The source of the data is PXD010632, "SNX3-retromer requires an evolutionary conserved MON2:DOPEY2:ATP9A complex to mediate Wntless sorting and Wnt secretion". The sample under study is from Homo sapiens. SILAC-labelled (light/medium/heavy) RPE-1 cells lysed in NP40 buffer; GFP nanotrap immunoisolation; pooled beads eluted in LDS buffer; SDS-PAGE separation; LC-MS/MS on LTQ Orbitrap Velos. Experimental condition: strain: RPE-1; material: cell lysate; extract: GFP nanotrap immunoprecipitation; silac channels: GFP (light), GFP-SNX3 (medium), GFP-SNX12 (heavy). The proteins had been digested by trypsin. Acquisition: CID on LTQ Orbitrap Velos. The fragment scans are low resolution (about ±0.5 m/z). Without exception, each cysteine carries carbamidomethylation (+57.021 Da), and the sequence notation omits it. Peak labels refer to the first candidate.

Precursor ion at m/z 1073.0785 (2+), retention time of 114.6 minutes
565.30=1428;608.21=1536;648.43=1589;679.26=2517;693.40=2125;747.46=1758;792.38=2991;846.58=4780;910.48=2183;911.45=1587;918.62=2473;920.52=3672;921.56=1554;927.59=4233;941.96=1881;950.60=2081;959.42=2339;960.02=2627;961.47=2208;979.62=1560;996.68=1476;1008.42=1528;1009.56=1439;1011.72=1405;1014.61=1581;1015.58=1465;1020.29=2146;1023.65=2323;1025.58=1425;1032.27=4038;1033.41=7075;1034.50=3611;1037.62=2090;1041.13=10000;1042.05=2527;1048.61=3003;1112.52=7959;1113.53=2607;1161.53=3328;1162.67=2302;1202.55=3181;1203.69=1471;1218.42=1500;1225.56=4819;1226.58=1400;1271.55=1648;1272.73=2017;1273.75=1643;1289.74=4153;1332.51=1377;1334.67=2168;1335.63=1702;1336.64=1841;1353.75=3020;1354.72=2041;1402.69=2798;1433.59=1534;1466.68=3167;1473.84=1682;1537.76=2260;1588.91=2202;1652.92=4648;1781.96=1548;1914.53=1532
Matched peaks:
565.30  y5
910.48  y8
1025.58  y9
1112.52  y10
1225.56  y11
1353.75  y12
1466.68  y13
1537.76  y14
1652.92  y15
959.42  y17²⁺
1023.65  y18²⁺
608.21  b5
679.26  b6
792.38  b7
920.52  b8
1033.41  b9
1334.67  b12
1433.59  b13
1008.42  y9-NH3
1336.64  y12-NH3
1218.42  b11-NH3
911.45  y8+i
921.56  b8+i
1034.50  b9+i
1113.53  y10+i
1226.58  y11+i
1335.63  b12+i
1354.72  y12+i
Peptide call: VQHQDALQISDVVM[Oxidation]ASLLR[Label:13C(6)], probability 99%
Modified residues: oxidation on M14 and a heavy SILAC label on R19; Calculated mass: 2144.1355 Da; Precursor mass error: +3.2 ppm; Matched intensity: 46%; Bond coverage: 13 of 18; Order taken from the database: H3-Q4, A15-R19